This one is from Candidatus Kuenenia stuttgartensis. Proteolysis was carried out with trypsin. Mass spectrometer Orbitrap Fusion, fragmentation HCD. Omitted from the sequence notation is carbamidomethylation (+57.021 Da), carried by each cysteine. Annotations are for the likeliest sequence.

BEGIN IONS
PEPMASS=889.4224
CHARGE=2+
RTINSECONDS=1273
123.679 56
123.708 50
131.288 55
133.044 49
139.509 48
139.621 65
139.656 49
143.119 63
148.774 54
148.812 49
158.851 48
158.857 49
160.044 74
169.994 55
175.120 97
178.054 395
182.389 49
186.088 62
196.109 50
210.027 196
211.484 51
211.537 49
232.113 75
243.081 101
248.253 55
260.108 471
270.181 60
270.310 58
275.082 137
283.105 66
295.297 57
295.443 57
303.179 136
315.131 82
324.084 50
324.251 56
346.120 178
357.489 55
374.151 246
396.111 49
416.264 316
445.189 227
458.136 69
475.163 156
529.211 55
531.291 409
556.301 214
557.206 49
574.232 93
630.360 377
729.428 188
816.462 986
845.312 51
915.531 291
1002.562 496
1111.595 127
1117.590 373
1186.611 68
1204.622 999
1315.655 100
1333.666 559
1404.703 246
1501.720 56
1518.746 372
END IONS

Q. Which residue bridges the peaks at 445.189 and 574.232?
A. A residue mass of 129.043, that of glutamate (E), matches the observed gap of 129.043.

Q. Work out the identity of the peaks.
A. 175.120 y1; 303.179 y2; 416.264 y3; 531.291 y4; 630.360 y5; 729.428 y6; 816.462 y7; 915.531 y8; 1002.562 y9; 1117.590 y10; 1204.622 y11; 1333.666 y12; 1404.703 y13; 1518.746 y14; 260.108 b2; 374.151 b3; 445.189 b4; 574.232 b5; 1186.611 y11-H2O; 1315.655 y12-H2O; 1501.720 y14-NH3; 557.206 b5-NH3; 845.312 b8-H2O; 232.113 a2; 186.088 int. NA; 275.082 int. CN; 315.131 int. NAE; 346.120 int. CNA; 475.163 int. CNAE; 133.044 immonium C(cam)

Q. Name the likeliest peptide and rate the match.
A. VCNAESDSVSVVDIQR, probability 0.99

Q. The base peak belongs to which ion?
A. The peak at m/z 1204.622 comes from y11, that is, the last 11 residues (SDSVSVVDIQR), charge 1+.

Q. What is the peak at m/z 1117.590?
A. The peak at m/z 1117.590 is y10: the last 10 residues (DSVSVVDIQR), charge 1+.